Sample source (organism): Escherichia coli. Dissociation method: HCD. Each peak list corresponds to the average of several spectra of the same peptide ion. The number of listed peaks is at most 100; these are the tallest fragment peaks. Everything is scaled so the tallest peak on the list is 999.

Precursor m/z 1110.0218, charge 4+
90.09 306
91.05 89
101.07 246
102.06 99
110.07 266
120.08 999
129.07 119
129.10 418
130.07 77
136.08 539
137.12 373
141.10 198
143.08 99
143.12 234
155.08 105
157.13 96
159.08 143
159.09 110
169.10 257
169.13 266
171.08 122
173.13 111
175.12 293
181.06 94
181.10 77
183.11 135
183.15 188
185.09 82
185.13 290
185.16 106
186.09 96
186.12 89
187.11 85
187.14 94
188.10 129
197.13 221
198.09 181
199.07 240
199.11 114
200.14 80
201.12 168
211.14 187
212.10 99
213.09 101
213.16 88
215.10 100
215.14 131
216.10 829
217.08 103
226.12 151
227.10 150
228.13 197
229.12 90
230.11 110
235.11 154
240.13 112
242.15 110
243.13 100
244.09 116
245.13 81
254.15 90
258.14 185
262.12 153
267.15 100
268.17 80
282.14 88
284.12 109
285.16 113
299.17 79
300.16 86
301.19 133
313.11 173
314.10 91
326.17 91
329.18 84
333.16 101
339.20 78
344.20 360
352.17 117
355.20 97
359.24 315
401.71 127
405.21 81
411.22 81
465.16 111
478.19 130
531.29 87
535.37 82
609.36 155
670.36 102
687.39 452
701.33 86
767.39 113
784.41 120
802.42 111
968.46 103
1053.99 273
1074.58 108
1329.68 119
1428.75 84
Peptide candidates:
  NTDFFGLVDGLN[Deamidated]FAVQYQGKN[Deamidated]GNPSGEGFTSGVTNN[Deamidated]GRDALR, probability 50%
Annotated peaks: 120.08 (F immonium) | 216.10 (b2) | 136.08 (Y immonium) | 687.39 (y6) | 344.20 (y6++) | 359.24 (y3) | 175.12 (y1) | 1053.99 (y21++) | 101.07 (Q immonium) | 199.07 (b2-NH3) | 258.14 (int GVT) | 198.09 (b2-H2O) | 313.11 (b3-H2O) | 478.19 (b4) | 188.10 (a2) | 401.71 (y7++) | 784.41 (y7-H2O) | 352.17 (int FFG) | 244.09 (int GEG) | 240.13 (int GVT-H2O) | 802.42 (y7) | 968.46 (y19++) | 670.36 (y6-NH3) | 102.06 (E immonium) | 314.10 (b3-NH3) | 300.16 (int DAL) | 299.17 (int AVQ)